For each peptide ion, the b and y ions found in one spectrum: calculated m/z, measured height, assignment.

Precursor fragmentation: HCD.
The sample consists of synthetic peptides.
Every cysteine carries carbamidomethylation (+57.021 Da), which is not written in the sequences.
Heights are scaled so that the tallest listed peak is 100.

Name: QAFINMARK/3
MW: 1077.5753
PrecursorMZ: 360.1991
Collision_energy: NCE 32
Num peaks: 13
147.113 63 y1
187.629 1 y3(2+)
200.103 4 b2
253.149 6 y4(2+)
303.214 13 y2
310.171 13 y5(2+)
347.171 8 b3
366.713 12 y6(2+)
374.251 60 y3
440.247 4 y7(2+)
505.292 50 y4
619.334 100 y5
732.419 22 y6

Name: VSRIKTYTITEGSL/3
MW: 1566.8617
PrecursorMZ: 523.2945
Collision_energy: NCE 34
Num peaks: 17
132.102 100 y1
187.108 4 b2
219.134 30 y2
276.155 2 y3
343.209 12 b3
424.753 3 b7(2+)
456.293 9 b4
475.277 9 b8(2+)
531.819 6 b9(2+)
582.343 4 b10(2+)
584.388 12 b5
646.864 2 b11(2+)
675.375 7 b12(2+)
685.436 5 b6
848.499 5 b7
949.547 8 b8
1062.631 7 b9

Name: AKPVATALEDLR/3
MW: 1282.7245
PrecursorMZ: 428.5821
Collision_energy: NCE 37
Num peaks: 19
175.119 20 y1
200.139 4 b2
284.676 1 b6(2+)
288.203 100 y2
297.192 4 b3
320.195 1 b7(2+)
323.182 1 y5(2+)
396.261 3 b4
403.230 16 y3
441.258 1 b9(2+)
467.298 3 b5
532.273 26 y4
568.345 3 b6
639.382 3 b7
645.357 16 y5
716.394 7 y6
817.441 2 y7
888.479 3 y8
987.547 1 y9

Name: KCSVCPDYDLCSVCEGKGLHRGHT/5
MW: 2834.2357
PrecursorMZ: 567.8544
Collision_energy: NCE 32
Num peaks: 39
120.066 22 y1
129.066 5 y2(2+)
238.120 3 b4(2+)
257.124 5 y2
289.133 17 b2
314.146 7 y3
318.136 9 b5(2+)
360.699 1 y6(2+)
389.209 6 y7(2+)
417.872 10 y11(3+)
424.175 4 b7(2+)
450.895 3 y12(3+)
453.257 3 y8(2+)
470.247 12 y4
475.233 100 b4
479.905 9 y13(3+)
481.768 22 y9(2+)
533.249 34 y14(3+)
546.289 19 y10(2+)
570.944 13 y15(3+)
607.306 21 y5
609.286 9 y16(3+)
626.304 83 y11(2+)
635.264 63 b5
663.640 5 y17(3+)
675.838 35 y12(2+)
719.354 86 y13(2+)
734.334 25 y19(3+)
777.411 27 y7
799.370 67 y14(2+)
847.344 26 b7
855.912 19 y15(2+)
913.425 16 y16(2+)
962.528 9 y9
994.957 14 y17(2+)
1052.470 11 y18(2+)
1091.570 3 y10
1125.434 6 b9
1251.601 2 y11

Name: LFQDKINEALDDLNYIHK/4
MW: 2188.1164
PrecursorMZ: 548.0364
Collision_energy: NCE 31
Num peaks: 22
147.113 56 y1
261.160 62 b2
284.172 62 y2
337.685 13 y5(2+)
394.227 29 y6(2+)
397.256 23 y3
451.740 20 y7(2+)
509.254 32 y8(2+)
530.277 19 b9(2+)
560.319 50 y4
565.796 23 y9(2+)
600.976 23 y15(3+)
601.314 33 y10(2+)
632.340 38 b5
643.662 32 y16(3+)
644.333 24 b11(2+)
674.362 81 y5
692.685 45 y17(3+)
787.446 24 y6
902.473 50 y7
1017.500 100 y8
1130.584 23 y9

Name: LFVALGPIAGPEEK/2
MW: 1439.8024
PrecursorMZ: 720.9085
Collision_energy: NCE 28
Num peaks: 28
147.113 2 y1
261.160 47 b2
276.155 2 y2
360.228 23 b3
420.727 4 y8(2+)
431.265 25 b4
449.237 2 y9(2+)
502.251 5 y4
505.779 4 y10(2+)
541.298 1 y11(2+)
544.349 10 b5
559.272 17 y5
590.832 4 y12(2+)
601.371 6 b6
630.309 15 y6
664.366 1 y13(2+)
698.424 1 b7
743.393 2 y7
811.508 1 b8
840.446 49 y8
882.545 2 b9
897.468 100 y9
939.566 1 b10
1010.552 36 y10
1081.589 35 y11
1165.662 1 b12
1180.657 20 y12
1327.726 1 y13

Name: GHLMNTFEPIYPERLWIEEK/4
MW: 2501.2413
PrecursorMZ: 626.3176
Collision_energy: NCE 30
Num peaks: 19
147.113 21 y1
276.155 11 y2
308.172 11 b3
405.198 6 y3
518.282 7 y4
524.952 16 y12(3+)
553.255 9 b5
570.779 7 b10(2+)
600.325 20 y9(2+)
654.303 37 b6
681.856 34 y10(2+)
732.366 6 y17(3+)
738.398 10 y11(2+)
786.925 100 y12(2+)
801.371 13 b7
851.446 16 y13(2+)
930.414 12 b8
1199.642 8 y9
1362.705 7 y10

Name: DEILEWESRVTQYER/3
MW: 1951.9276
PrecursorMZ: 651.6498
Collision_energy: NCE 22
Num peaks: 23
175.119 1 y1
245.077 48 b2
348.669 1 y5(2+)
358.161 31 b3
467.225 2 y3
471.245 11 b4
476.254 1 y7(2+)
519.770 6 y8(2+)
579.775 5 b9(2+)
584.291 12 y9(2+)
595.283 4 y4
600.288 6 b5
629.309 1 b10(2+)
677.331 39 y10(2+)
679.833 2 b11(2+)
696.331 7 y5
741.852 60 y11(2+)
786.367 1 b6
795.400 4 y6
798.394 100 y12(2+)
854.936 52 y13(2+)
915.409 1 b7
1158.543 1 b9

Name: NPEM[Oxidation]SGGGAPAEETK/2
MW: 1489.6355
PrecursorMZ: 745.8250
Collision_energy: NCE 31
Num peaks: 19
147.113 19 y1
212.103 38 b2
248.160 43 y2
341.146 33 b3
377.203 16 y3
488.181 18 b4
506.246 17 y4
575.213 12 b5
577.283 10 y5
674.336 100 y6
688.804 69 y14(2+)
745.373 11 y7
802.394 18 y8
817.315 14 b9
859.416 32 y9
916.437 59 y10
1003.469 62 y11
1150.505 41 y12
1279.547 9 y13